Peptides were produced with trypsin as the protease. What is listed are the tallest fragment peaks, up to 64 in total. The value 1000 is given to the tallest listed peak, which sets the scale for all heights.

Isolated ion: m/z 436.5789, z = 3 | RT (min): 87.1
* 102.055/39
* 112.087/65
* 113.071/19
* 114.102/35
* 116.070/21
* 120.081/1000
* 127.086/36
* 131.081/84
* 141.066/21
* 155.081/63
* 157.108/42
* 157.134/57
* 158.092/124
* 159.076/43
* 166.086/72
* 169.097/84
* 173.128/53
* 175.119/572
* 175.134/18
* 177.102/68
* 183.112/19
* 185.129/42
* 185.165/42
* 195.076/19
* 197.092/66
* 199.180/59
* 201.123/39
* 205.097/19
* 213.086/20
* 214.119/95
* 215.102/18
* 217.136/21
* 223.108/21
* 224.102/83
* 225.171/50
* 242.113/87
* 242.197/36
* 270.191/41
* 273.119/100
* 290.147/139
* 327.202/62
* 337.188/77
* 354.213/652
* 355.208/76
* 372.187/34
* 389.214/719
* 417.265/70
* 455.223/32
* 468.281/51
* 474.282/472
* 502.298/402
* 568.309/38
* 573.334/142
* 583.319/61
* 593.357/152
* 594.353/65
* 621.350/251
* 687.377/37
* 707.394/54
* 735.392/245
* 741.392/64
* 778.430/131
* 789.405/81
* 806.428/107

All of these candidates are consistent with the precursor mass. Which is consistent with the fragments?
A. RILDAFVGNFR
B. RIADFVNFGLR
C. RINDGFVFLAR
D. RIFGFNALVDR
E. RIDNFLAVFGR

D, namely RIFGFNALVDR.

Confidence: confident, 99%
Assigned peaks: 112.087 is imm R-NH3 | 120.081 is imm F | 127.086 is b2-NH3(2+) | 157.108 is y1-H2O | 157.134 is internal-AL-CO | 158.092 is y1-NH3 | 175.119 is y1 | 177.102 is internal-FG-CO | 185.129 is internal-AL | 205.097 is internal-FG | 215.102 is internal-VD | 242.197 is a2 | 270.191 is b2 | 273.119 is y2-NH3 | 290.147 is y2 | 372.187 is y3-NH3 | 389.214 is y3 | 417.265 is b3 | 474.282 is b4 | 502.298 is y4 | 573.334 is y5 | 593.357 is a5 | 621.350 is b5 | 687.377 is y6 | 707.394 is a6 | 735.392 is b6 | 778.430 is a7 | 789.405 is b7-NH3 | 806.428 is b7